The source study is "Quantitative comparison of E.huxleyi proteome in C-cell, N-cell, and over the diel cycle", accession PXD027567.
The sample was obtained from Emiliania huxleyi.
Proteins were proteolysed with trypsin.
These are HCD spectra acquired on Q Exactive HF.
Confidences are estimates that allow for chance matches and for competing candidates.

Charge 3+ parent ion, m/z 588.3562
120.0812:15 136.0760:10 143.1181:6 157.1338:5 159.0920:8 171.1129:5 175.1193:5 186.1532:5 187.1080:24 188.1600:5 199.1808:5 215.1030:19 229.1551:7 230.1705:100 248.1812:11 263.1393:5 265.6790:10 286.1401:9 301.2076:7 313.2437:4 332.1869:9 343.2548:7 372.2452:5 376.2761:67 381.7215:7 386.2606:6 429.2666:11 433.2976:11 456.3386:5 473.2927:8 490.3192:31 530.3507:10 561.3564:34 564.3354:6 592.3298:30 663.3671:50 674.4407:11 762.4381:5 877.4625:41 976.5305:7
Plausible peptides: {"(tmt)-AAGYAVDVLLANK(tmt)": 0.99}
Modified residues: a TMT 6/10/11-plex tag on the N-terminus and a TMT 6/10/11-plex tag on K13
Elemental formula: C75[13C]8H137N17[15N]2O22
Calculated monoisotopic mass: 1762.0395 Da
Precursor error: +4.1 ppm
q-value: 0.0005
Precursor neutral mass: 1762.047 Da
Assignments: 136.0760 immonium Y, 143.1181 internal AV-CO, 171.1129 internal AV, 187.1080 internal VD-CO, 215.1030 internal VD, 230.1705 tag ion, 286.1401 internal AVD, 301.2076 b1, 372.2452 b2, 376.2761 y1, 429.2666 b3, 473.2927 y2-NH3, 490.3192 y2, 561.3564 y3, 564.3354 a4, 592.3298 b4, 663.3671 b5, 674.4407 y4, 762.4381 b6, 877.4625 b7, 976.5305 b8